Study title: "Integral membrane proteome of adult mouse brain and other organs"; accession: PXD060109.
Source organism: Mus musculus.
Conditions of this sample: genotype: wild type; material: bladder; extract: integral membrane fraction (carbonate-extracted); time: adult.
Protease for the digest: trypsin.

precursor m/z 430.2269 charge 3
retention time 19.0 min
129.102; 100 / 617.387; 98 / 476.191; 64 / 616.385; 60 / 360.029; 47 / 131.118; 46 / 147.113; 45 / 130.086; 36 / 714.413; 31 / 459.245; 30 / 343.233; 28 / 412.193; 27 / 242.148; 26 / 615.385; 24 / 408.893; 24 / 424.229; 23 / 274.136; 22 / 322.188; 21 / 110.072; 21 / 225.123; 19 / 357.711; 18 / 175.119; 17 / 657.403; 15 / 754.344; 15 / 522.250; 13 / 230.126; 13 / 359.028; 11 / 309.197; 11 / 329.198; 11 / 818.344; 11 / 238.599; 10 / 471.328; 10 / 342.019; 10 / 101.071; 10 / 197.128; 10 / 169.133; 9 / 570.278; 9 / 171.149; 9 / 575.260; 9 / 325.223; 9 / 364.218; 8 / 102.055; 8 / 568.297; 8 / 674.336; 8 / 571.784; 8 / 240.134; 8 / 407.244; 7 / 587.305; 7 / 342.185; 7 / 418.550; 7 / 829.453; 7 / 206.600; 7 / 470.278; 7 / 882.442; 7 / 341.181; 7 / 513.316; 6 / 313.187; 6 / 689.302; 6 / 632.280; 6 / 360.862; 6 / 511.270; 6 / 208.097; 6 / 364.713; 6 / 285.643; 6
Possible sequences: {"M(ox)RGDVGGEKPVK": "99%"}
Molecular formula: C53H93N17O18S
Intensity explained: 42%
Bonds covered: 8 of 11
Neutral mass: 1287.659 Da
Annotation:
y1 147.11
y3 343.23
y4 471.33
y6++ 329.20
y7 714.41
y7++ 357.71
y8++ 407.24
b4 476.19
b4++ 238.60
b5 575.26
b6 632.28
b7 689.30
b8 818.34
b10++ 522.25
b11++ 571.78
y1-H2O 129.10
y1-NH3 130.09
y3-H2O 325.22
b4-CH4SO 412.19
b8-CH4SO 754.34
b9-CH4SO 882.44
prec-CH4SO+++ 408.89
immonium E 102.06
Another precursor seems to contribute: KRVETSQHFR [z=3] - y1 175.12, y2 322.19, y3 459.25, b4 513.32, y4 587.31, y5 674.34, b7 829.45